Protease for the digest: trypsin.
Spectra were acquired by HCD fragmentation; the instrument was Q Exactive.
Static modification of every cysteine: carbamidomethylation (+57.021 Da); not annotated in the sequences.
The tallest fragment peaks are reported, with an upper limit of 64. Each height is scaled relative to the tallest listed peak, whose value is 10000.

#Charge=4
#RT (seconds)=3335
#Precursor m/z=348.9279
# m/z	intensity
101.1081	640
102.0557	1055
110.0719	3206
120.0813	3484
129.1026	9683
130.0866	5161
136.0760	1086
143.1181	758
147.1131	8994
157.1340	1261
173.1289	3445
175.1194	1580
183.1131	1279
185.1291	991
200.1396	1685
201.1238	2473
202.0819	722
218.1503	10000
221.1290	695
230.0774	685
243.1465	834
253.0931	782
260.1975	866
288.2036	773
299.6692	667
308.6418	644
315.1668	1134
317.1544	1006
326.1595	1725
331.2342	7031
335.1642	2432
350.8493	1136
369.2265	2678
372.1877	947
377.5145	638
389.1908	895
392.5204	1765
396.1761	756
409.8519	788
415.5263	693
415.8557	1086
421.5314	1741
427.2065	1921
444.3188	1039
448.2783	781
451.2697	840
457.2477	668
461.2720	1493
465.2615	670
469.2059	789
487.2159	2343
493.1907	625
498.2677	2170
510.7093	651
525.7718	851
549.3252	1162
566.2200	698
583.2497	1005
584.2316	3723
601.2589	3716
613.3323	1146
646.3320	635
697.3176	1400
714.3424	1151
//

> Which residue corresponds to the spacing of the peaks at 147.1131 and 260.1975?
The residue mass of leucine or isoleucine (L/I) is 113.0841, which matches the gap of 113.0844.

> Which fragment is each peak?
147.1131 -> y1 +K; 260.1975 -> y2 +L; 461.2720 -> y4 +SN; 299.6692 -> y5 2+ +H; 525.7718 -> y9 2+; 350.8493 -> y9 3+; 389.1908 -> y10 3+ +D; 427.2065 -> y11 3+ +N; 129.1026 -> y1-H2O; 130.0866 -> y1-NH3; 200.1396 -> a2; 315.1668 -> a3; 101.1081 -> K immonium; 110.0719 -> H immonium

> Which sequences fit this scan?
{"INDHDLSHSNLK": 0.99}
Further peaks fit a co-eluting peptide: KNEDNLLAK, 3+, precursor 348.86. Ions: 218.1503 -> y2; 243.1465 -> b2; 331.2342 -> y3; 372.1877 -> b3; 444.3188 -> y4; 487.2159 -> b4; 601.2589 -> b5; 714.3424 -> b6